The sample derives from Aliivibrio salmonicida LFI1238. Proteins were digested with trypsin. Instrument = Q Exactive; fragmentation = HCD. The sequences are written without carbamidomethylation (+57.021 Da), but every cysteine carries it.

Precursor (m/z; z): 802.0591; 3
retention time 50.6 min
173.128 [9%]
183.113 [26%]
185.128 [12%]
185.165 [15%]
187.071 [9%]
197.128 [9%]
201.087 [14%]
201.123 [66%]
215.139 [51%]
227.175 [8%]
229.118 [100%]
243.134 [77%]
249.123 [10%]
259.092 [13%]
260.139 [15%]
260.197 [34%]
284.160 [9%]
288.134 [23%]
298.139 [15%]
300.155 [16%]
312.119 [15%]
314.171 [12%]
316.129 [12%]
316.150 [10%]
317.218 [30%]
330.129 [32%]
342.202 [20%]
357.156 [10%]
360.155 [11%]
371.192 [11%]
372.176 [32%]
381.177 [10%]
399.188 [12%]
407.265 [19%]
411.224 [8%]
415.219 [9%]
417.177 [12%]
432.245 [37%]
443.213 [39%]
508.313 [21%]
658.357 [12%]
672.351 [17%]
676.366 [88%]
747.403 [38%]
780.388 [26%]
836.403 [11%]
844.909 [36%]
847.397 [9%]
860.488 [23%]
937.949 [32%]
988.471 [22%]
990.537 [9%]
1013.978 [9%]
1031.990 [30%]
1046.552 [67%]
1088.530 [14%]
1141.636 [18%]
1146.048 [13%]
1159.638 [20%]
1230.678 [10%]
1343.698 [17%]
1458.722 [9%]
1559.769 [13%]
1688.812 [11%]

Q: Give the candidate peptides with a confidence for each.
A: IDLSTWETDSDSNRYLTFIK
Confidence: 99%

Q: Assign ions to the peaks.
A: b2 = 229.118; a2 = 201.123; y14^2 = 844.909; y2 = 260.197; y15^2 = 937.949; y17^2 = 1031.990; y13^2 = 780.388; y16^2 = 988.471; y4 = 508.313; b3 = 342.202; y3 = 407.265; y9 = 1141.636; y11 = 1343.698; y11^2 = 672.351; int(DLS-H2O) = 298.139; y18^2 = 1088.530; y13 = 1559.769; y19^2 = 1146.048; int(TWE) = 417.177; y14 = 1688.812; y14-NH3^2 = 836.403; int(DLS) = 316.150; y12 = 1458.722; b4-H2O = 411.224

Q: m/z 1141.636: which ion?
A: m/z 1141.636 is y9: the last 9 residues (SNRYLTFIK), charge 1+.

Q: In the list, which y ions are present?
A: y2, y3, y4, y9, y11, y12, y13, y14, y15, y16, y17, y18 and y19.

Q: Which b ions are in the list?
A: b2 and b3.

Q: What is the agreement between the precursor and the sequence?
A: The calculated m/z equals 802.0604; accordingly, the error equals -1.6 ppm.